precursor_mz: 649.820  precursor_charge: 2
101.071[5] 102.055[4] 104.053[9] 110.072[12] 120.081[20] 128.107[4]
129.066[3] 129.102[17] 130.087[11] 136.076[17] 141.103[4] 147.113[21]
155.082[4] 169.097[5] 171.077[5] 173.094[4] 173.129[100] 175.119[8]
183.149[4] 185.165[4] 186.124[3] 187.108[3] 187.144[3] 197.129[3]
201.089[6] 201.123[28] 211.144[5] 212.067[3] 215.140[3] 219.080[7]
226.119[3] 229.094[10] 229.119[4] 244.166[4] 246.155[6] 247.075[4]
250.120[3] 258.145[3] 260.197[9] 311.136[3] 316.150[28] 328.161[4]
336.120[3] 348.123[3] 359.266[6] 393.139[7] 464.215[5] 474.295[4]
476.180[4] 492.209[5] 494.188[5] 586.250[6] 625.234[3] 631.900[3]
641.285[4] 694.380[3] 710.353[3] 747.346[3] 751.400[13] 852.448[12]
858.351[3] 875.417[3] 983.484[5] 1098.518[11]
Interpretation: SIDMTGGYDVIK (prob. 0.99)
Molecular formula: C56H91N13O20S; Monoisotopic mass: 1297.6224 Da; Intensity explained: 62%; Bond coverage: 9 of 11; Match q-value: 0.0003; Source protein: 3-dehydrosphinganine reductase (CELE_Y37E11AM.3, U4PBL3); Protein's organism: Caenorhabditis elegans; Neutral mass: 1297.625 Da; Order not fixed by the main ion series: S1-I2, G7-Y8
Explained peaks: 147.113 = y1; 260.197 = y2; 359.266 = y3; 474.295 = y4; 694.380 = y6; 751.400 = y7; 852.448 = y8; 983.484 = y9; 1098.518 = y10; 201.123 = b2; 316.150 = b3; 129.102 = y1-H2O; 130.087 = y1-NH3; 173.129 = a2; 219.080 = int. DM-CO; 229.119 = int. ID; 247.075 = int. DM; 336.120 = int. GYD; 348.123 = int. DMT; 393.139 = int. GGYD; 104.053 = Imm-M; 136.076 = Imm-Y

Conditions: Organisms in this study: Caenorhabditis elegans and Homo sapiens. enzyme=trypsin. Instrument: Q Exactive HF (fragmentation by HCD).